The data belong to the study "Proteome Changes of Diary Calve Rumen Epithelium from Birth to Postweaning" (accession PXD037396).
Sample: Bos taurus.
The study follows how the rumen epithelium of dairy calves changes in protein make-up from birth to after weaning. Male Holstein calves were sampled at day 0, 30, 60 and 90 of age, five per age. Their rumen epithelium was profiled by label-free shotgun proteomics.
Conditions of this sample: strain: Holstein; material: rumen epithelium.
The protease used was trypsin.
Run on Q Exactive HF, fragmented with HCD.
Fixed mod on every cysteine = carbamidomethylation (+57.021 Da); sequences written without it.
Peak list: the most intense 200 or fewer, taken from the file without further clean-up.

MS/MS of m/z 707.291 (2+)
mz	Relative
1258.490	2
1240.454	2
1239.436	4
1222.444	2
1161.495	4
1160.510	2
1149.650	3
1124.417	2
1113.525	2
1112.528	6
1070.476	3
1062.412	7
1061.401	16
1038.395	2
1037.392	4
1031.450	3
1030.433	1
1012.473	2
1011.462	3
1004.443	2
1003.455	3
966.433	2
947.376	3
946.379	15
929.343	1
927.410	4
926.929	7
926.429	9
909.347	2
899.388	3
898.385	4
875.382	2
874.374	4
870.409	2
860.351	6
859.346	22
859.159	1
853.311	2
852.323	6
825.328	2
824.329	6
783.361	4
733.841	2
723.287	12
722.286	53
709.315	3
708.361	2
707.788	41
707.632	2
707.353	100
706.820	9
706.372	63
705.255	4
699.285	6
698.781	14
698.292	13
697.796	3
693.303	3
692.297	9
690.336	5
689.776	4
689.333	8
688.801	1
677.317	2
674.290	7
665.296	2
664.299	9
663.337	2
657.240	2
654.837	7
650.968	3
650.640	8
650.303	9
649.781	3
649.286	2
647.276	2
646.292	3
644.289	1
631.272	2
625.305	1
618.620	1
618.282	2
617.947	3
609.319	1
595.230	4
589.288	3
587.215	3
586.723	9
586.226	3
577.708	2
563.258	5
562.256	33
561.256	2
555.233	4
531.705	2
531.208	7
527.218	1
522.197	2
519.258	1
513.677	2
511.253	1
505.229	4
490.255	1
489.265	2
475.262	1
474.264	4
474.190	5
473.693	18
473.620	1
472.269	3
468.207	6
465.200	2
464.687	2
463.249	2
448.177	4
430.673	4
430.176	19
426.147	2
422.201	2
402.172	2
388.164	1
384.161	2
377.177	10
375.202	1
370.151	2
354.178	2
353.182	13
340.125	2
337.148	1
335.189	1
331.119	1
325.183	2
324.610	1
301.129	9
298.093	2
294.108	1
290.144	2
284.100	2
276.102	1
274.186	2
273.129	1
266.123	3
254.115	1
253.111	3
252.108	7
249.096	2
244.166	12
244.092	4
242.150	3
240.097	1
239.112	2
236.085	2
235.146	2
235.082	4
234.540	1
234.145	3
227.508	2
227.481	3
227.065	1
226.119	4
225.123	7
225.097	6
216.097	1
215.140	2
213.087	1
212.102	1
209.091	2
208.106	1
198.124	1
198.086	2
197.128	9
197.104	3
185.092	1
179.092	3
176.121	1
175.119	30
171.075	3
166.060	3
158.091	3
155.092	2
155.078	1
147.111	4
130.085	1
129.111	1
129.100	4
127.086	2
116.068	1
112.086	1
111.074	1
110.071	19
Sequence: [-17.0265]-QLQDSHCGQSDR (high)
Chemical formula: C54H84N20O23S
Theoretical neutral mass: 1412.5739 Da
Source protein: Repetin (RPTN, A0A3Q1M4I0)
Protein positions: 222-233
Taxon: Bos taurus
Measured neutral mass: 1412.567 Da
Residues the ladder does not order: Q1-L2
Peak assignments:
110.071: imm H
111.074: imm H M+1
112.086: imm R-NH3
158.091: y1-NH3
175.119: y1
176.121: y1 M+1
197.104: internal SH-CO
197.128: a2
198.086: internal QS-H2O
216.097: internal QS
225.097: internal SH
225.123: b2
242.150: internal LQ
244.092: internal QD
290.144: y2
298.093: internal HC
325.183: a3
340.125: internal DSH
353.182: b3
377.177: y3
430.176: y7 2+
464.687: y8-H2O 2+
468.207: b4
473.693: y8 2+
474.190: y8 2+ M+1
505.229: y4
522.197: y9-H2O 2+
531.208: y9 2+
531.705: y9 2+ M+1
555.233: b5
562.256: y5
563.258: y5 M+1
586.226: y10-H2O 2+
586.723: y10-NH3 2+
595.230: y10 2+
664.299: a6
665.296: a6 M+1
674.290: b6-H2O
692.297: b6
693.303: b6 M+1
698.292: precursor-H2O 2+
698.781: precursor-NH3 2+
699.285: precursor-NH3 2+ M+1
705.255: y6-NH3
722.286: y6
723.287: y6 M+1
824.329: a7
825.328: a7 M+1
852.323: b7
859.346: y7
860.351: y7 M+1
909.347: b8
929.343: y8-NH3
946.379: y8
947.376: y8 M+1
1037.392: b9
1038.395: b9 M+1
1061.401: y9
1062.412: y9 M+1
1222.444: b11-NH3